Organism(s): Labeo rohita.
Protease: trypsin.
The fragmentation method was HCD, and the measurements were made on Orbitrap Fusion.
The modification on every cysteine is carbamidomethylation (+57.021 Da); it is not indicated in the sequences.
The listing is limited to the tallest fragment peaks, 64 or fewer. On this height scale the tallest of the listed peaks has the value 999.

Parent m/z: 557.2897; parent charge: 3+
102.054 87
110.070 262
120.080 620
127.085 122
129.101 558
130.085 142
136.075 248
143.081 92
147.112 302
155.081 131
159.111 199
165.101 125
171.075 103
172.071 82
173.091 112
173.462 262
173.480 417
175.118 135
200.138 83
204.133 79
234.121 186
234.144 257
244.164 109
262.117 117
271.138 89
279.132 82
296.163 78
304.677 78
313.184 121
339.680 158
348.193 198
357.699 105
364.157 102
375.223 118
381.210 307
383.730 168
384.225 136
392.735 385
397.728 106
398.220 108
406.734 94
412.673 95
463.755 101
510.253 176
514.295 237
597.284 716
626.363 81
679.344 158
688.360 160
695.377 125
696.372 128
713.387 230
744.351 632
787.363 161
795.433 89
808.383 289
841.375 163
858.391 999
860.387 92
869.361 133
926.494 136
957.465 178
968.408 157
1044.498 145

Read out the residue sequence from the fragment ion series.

A precursor at m/z 557.2897 with charge 3+ means a neutral mass of 1668.847 Da.

y-ion ladder, read starting at the C-terminus, from H2O plus a proton (19.018):
y1 147.112: +128.094 = K
y2 234.144: +87.032 = S
y3 381.210: +147.066 = F
y4 510.253: +129.043 = E
y5 597.284: +87.031 = S
y6 744.351: +147.067 = F
y7 858.391: +114.040 = N
y8 957.465: +99.074 = V
y9 1044.498: +87.033 = S
Gap from the last y ion to MH+: 625.36 = unidentified residues

Start at 1.007 (a proton) and follow the b series from the N-terminus:
b? 626.363: +625.356 = unidentified residues
b? 713.387: +87.024 = S
b? 926.494: +213.107 = a gap (could be G + R, or N + V, in either order)

What the steps support is (625.356 Da)SVNFSEFSK; they leave the rest open.

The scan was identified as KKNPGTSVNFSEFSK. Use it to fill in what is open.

The gap of 625.356 is KKNPGT, calculated 625.355.
Peptide mass: 1668.847 Da (calculated).

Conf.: high
Fragment matches:
y7: 858.391
y5: 597.284
y6: 744.351
F immonium: 120.080
b2++: 129.101
y3: 381.210
y1: 147.112
y2: 234.144
b7: 713.387
b7-H2O++: 348.193
NF-CO internal: 234.121
y8: 957.465
y4: 510.253
y7-NH3: 841.375
y9: 1044.498
y1-NH3: 130.085
b9: 926.494
PG internal: 155.081
b7-NH3: 696.372
b7-H2O: 695.377
PG-CO internal: 127.085
NF internal: 262.117
b8-NH3++: 398.220
b8-H2O++: 397.728
b9++: 463.755
b8++: 406.734
b8-NH3: 795.433
E immonium: 102.054
b6: 626.363
b6-H2O++: 304.677